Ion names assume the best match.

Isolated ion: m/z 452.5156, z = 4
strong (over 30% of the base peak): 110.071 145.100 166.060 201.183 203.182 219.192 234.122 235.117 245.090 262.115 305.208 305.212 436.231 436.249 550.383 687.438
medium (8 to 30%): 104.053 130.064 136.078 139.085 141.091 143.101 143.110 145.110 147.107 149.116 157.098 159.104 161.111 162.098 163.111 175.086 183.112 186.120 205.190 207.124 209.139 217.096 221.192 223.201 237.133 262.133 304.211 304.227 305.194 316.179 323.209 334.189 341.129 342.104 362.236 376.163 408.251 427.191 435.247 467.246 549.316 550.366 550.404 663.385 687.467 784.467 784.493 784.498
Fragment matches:
- y2+ +VK(itraq8), 550.38
- y3+ +H, 687.44
- y4+ +P, 784.50
- b1+ +(itraq8)-M, 436.25
- b3+ +LN, 663.39
- a1+, 408.25
- M immonium, 104.05
- H immonium, 110.07
- whole tag, 305.21
Candidate: (itraq8)-MLNFNVPHVK(itraq8) (0.99)
Chemical formula: C69[13C]14H135N21[15N]2O19S
Calculated mass: 1806.0436 Da
Share of listed intensity explained: 24%
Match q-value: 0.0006
From protein: Sec1 family domain containing 1 (SCFD1, A0ABI7YZY4)
Taxon: Felis catus
Order not fixed by the main ion series: L2-N3, F4-V6, V9-K10

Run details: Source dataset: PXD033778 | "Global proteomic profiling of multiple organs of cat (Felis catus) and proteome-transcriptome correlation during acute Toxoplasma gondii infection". In terms of species, the sample is from Felis catus. Sample details: time: 7 days post-infection. The peptides result from digestion with trypsin. The mass spectrometer was TripleTOF 5600.